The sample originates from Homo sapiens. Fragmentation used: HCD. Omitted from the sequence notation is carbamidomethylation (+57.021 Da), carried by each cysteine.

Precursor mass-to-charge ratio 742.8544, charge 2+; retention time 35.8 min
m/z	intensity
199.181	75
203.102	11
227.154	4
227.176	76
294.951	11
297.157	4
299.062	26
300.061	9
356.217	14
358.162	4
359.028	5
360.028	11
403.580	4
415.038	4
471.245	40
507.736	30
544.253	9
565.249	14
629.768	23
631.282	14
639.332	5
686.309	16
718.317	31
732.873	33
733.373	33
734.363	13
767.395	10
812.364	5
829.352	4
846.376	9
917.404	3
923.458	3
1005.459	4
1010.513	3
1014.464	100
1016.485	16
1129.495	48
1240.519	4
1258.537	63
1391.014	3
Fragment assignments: 203.102 [y2 +PS], 544.253 [y5 +GFH], 631.282 [y6 +S], 718.317 [y7 +S], 846.376 [y8 +Q], 917.404 [y9 +A], 1014.464 [y10 +P], 507.736 [y10^2], 1129.495 [y11 +D], 565.249 [y11^2], 1258.537 [y12 +E], 629.768 [y12^2], 686.309 [y13^2 +I], 227.176 [b2 +II], 356.217 [b3 +E], 471.245 [b4 +D], 639.332 [b6 +PA], 767.395 [b7 +Q], 829.352 [y8-NH3], 1240.519 [y12-H2O], 923.458 [b9-H2O], 199.181 [a2], 297.157 [int. PAQ], 358.162 [int. IED]
Leading candidate: IIEDPAQSSGFHPS (99%)
Monoisotopic mass: 1483.6943 Da
Cleavages seen: 10 of 13
Source protein: Echinoderm microtubule-associated protein-like 1 (EML1, O00423)
Stretches of unproven order: G10-H12, P13-S14